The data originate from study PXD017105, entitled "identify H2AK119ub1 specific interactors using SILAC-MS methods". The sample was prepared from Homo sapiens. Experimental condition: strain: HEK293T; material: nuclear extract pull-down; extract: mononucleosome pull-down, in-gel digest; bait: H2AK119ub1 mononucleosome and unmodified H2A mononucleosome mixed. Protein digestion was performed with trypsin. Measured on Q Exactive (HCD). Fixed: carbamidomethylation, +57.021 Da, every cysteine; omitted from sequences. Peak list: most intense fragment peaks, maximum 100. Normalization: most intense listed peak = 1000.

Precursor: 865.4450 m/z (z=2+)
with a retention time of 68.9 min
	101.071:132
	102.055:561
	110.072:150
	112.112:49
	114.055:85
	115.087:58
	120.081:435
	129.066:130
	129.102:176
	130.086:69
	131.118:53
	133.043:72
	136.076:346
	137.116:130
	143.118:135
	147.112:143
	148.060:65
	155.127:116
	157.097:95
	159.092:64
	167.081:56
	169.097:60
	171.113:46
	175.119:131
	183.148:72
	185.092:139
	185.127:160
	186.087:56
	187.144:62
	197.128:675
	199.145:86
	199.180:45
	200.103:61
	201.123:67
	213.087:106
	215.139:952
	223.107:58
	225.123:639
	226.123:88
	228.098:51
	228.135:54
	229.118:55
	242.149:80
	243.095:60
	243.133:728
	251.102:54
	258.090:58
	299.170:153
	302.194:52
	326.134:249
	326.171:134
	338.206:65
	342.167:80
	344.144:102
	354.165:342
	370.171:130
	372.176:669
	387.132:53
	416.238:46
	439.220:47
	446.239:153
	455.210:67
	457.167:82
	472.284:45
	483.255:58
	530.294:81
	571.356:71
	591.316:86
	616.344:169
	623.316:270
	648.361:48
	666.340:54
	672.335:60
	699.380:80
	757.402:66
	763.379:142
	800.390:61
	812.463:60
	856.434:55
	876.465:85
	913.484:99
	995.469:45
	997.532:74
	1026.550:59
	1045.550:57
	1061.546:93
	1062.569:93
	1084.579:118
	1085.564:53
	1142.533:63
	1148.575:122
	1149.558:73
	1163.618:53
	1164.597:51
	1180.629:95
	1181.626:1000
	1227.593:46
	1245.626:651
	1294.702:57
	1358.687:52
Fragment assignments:
  101.071 Q immonium
  102.055 a1
  120.081 F immonium
  143.118 internal-GL-CO
  157.097 internal-PS-CO
  167.081 internal-PS-H2O
  171.113 internal-GL
  185.092 internal-PS
  185.127 y1
  186.087 internal-GQ
  215.139 a2
  225.123 b2-H2O
  242.149 internal-QL
  243.133 b2
  299.170 y2
  354.165 b3-H2O
  370.171 internal-PSGQ
  372.176 b3
  446.239 y3
  483.255 internal-PSGQL
  591.316 y11-CH4SO^2
  616.344 y5
  623.316 y11^2
  699.380 y6-CH4SO
  763.379 y6
  812.463 y7-CH4SO
  856.434 p-H2O^2
  876.465 y7
  1061.546 y9
  1084.579 y10-CH4SO
  1148.575 y10
  1181.626 y11-CH4SO
  1245.626 y11
Possible peptides: {"EIELPSGQLM(ox)GLFNR(+10)": "high, 99%"}
Calculated monoisotopic mass: 1728.8744 Da
Mass error: +0.6 ppm
Cleavages seen: 11 of 14
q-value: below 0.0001
Neutral mass: 1728.875 Da
Order not fixed by the main ion series: E1-I2, G7-Q8, G11-L12